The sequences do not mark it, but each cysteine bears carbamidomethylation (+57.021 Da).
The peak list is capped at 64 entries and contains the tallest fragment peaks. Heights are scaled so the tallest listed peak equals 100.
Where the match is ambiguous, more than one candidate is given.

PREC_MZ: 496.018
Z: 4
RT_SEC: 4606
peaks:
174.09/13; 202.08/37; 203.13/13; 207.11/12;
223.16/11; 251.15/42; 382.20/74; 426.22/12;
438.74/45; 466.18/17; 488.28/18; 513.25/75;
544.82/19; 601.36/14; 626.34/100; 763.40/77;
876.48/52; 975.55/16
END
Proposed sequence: unidentified
Measured neutral mass: 1980.043 Da

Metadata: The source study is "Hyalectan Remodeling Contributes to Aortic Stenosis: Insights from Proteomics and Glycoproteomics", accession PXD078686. Species: Homo sapiens. Sample details: material: aortic valve leaflet; extract: 4 M guanidine hydrochloride extract (core matrisome), deglycosylated. The proteins were cleaved with trypsin. Acquisition details: instrument Q Exactive HF, fragmentation HCD.